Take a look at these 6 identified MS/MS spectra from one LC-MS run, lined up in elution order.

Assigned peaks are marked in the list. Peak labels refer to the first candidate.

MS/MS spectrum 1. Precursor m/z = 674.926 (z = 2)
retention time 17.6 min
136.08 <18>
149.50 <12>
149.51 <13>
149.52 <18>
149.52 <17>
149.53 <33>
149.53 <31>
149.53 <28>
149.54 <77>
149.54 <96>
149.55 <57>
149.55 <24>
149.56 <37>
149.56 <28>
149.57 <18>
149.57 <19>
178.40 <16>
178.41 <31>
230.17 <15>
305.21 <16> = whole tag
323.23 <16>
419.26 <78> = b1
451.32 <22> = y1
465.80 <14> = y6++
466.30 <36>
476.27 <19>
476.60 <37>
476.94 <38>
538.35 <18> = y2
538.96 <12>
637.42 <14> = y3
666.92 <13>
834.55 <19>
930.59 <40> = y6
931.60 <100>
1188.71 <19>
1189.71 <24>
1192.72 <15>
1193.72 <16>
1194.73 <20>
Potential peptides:
#1 (+304.21)-NPPVVSK(+304.21) | 0.95
Explained intensity: 17%
Protein: Bifunctional epoxide hydrolase 2 (EPHX2, P34913)
Neutral mass: 1347.837 Da
Order not shown by the fragments: P2-V4

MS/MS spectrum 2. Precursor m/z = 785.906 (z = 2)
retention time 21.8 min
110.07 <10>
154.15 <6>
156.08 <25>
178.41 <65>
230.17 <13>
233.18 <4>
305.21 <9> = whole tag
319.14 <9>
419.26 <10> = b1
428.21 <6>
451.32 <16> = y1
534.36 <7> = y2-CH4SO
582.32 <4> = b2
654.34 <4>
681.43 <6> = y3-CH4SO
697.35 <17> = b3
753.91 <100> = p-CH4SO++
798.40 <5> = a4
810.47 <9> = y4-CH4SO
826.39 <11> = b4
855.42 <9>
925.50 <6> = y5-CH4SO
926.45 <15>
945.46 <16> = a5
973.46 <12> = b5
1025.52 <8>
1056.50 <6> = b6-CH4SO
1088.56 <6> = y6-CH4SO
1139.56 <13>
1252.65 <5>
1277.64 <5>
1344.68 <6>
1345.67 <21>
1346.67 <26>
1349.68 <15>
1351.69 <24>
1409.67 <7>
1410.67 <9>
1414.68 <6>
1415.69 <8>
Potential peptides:
#1 (+304.21)-NYDEFM(+15.99)K(+304.21) | 0.90
Explained intensity: 43%
Protein: Gastrotropin (FABP6, P51161)
Neutral mass: 1569.797 Da
Order not shown by the fragments: none

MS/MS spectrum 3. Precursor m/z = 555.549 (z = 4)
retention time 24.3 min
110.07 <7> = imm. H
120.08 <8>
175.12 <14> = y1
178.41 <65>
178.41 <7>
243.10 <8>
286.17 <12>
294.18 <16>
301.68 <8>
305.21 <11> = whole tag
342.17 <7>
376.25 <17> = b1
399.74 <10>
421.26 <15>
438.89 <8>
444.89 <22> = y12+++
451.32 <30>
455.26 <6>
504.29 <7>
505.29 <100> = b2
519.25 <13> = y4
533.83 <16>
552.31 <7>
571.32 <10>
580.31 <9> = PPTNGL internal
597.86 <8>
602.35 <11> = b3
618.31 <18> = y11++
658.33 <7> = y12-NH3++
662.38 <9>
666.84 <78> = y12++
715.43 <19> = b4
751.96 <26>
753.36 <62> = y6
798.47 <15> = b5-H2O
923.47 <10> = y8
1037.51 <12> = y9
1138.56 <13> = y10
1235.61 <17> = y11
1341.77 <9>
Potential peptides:
#1 (+304.21)-AEPLTAPPTNGLPHTQDR | 0.99
Explained intensity: 61%
Protein: NHS-like protein 3 (NHSL3, Q9P206)
Neutral mass: 2218.167 Da
Order not shown by the fragments: T5-A6, G11-L12, P13-H14, T15-D17

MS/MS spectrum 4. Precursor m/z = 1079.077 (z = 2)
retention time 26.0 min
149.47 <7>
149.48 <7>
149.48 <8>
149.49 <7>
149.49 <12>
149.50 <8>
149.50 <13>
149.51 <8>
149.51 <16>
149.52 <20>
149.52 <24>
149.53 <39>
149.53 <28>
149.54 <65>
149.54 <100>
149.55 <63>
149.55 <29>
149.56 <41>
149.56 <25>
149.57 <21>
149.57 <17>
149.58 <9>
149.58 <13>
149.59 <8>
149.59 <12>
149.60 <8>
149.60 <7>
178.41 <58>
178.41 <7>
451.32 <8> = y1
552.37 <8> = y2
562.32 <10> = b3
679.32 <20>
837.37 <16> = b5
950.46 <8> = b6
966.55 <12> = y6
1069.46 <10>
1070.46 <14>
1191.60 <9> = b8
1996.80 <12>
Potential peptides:
#1 (+304.21)-AADC(+57.02)DLQITNAQTK(+304.21) | 0.90
Explained intensity: 9%
Protein: E3 ubiquitin-protein ligase RBBP6 (RBBP6, Q7Z6E9)
Neutral mass: 2156.139 Da
Order not shown by the fragments: A1-D3, C4-D5, Q7-I8, T9-Q12

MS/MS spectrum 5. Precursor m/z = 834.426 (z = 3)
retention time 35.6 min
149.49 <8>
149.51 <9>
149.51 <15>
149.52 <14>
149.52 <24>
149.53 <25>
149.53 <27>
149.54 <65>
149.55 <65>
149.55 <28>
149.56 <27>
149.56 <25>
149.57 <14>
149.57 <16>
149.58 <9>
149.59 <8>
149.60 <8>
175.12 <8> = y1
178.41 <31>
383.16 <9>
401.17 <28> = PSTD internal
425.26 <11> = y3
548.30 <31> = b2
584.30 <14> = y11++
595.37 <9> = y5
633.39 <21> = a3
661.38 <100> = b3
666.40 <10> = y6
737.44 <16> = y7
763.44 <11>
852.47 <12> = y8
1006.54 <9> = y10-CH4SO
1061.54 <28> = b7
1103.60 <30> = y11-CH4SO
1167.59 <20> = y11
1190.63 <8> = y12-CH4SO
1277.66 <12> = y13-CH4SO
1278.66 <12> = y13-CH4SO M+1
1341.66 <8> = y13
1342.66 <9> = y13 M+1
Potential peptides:
#1 (+304.21)-ENIPSTDVSSPAM(+15.99)DAAGIHLR | 0.99
Explained intensity: 47%
Protein: Protein aurora borealis (BORA, Q6PGQ7)
Neutral mass: 2500.256 Da
Order not shown by the fragments: E1-N2, P4-D7, P11-M13, G17-I18, H19-L20

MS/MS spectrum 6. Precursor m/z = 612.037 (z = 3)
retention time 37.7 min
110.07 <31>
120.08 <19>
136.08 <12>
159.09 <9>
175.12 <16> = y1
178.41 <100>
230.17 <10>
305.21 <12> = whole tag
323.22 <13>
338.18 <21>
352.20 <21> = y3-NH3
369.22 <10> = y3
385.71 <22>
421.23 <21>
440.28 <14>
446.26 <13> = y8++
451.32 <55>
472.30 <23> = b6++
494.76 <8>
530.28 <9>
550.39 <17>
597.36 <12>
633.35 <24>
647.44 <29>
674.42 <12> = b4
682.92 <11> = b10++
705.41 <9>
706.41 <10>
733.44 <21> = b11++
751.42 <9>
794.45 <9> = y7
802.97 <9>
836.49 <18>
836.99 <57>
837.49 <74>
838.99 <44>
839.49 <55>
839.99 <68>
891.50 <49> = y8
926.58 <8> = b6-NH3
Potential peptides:
#1 (+304.21)-GLQALRPPQVTPPR | 0.90
Explained intensity: 21%
Protein: Proline-rich protein 36 (PRR36, Q9H6K5)
Neutral mass: 1833.089 Da
Order not shown by the fragments: G1-A4, L5-R6, P8-V10

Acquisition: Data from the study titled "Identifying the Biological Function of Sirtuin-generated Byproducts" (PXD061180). Sample source (organism): Homo sapiens. Sample conditions: strain: HCT116; material: cell lysate; extract: soluble fraction after 48-58 °C heat gradient; multiplexed treatments: water control, O-acetyl-ADP-ribose, ADP-ribose, nicotinamide, NAD, AMP (1 mM each). enzyme=trypsin. Fragmentation was carried out by HCD, with Orbitrap Fusion Lumos as the instrument.